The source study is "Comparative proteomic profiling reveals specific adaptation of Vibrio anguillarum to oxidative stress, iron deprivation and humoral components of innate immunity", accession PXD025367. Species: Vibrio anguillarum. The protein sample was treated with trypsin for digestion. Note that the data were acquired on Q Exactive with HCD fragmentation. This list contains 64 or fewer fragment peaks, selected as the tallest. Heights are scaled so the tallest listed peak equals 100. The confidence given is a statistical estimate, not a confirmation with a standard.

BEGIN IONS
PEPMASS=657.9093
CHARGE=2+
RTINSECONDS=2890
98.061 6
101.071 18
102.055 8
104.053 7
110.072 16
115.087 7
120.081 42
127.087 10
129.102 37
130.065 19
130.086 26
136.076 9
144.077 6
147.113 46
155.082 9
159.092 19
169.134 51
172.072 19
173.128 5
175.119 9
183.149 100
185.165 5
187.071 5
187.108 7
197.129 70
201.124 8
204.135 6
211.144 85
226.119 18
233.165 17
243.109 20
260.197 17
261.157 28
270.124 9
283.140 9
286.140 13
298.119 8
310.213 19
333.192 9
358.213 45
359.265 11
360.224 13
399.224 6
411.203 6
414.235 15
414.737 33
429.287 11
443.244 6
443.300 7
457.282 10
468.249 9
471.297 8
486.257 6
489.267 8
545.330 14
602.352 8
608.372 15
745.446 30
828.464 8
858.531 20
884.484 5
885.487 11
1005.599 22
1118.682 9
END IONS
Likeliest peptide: VPLFISIGEVIK (prob. 99%)
Molecular formula: C64H107N13O16; Bond coverage: 9 of 11; Protein match: Elongation factor P (efp, A0A191W6S5); Position in protein: 164-175; Residues the ladder does not order: S6-I7, G8-E9
Marked peaks: 197.129 -> b2 | 169.134 -> a2 | 147.113 -> y1 | 358.213 -> internal PLF | 120.081 -> Imm-F | 129.102 -> y1-H2O | 745.446 -> y7 | 130.086 -> y1-NH3 | 1005.599 -> y9 | 858.531 -> y8 | 310.213 -> b3 | 260.197 -> y2 | 608.372 -> y11++ | 545.330 -> y5 | 286.140 -> internal GEV | 429.287 -> a4 | 359.265 -> y3 | 457.282 -> b4 | 1118.682 -> y10 | 102.055 -> Imm-E | 471.297 -> internal PLFI | 399.224 -> internal IGEV
Another precursor seems to contribute: QWLGPQLEVGGK/2 at m/z 656.36, with 204.135 -> y2 | 261.157 -> y3 | 360.224 -> y4 | 489.267 -> y5 | 602.352 -> y6 | 884.484 -> y9